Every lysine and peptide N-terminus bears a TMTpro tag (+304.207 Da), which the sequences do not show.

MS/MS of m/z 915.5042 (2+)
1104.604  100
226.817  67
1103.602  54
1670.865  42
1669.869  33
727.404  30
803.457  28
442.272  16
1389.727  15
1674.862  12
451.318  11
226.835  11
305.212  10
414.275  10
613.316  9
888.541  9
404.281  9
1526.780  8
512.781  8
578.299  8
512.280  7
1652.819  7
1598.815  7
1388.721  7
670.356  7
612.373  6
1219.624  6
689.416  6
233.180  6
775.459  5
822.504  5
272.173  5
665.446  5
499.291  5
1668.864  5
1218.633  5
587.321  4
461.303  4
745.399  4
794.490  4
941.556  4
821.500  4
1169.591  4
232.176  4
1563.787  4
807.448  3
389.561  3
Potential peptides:
1. HGLDPAQMALAFVR (fairly confident)
Chemical formula: C76[13C]7H133N21[15N]2O21S; Monoisotopic mass: 1828.9943 Da; Bonds covered: 6 of 13; Residues whose order the peaks leave open: P5-Q7, M8-A9, L10-R14
Fragment matches: 305.212 [intact tag], 414.275 [a1], 442.272 [b1], 499.291 [b2], 512.280 [b7++], 512.781 [b7++ isotope], 612.373 [b3], 613.316 [b9++], 727.404 [b4], 807.448 [y7], 1103.602 [y10], 1218.633 [y11], 1388.721 [y13]

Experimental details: Digested with trypsin. Data were collected on Orbitrap Fusion Lumos.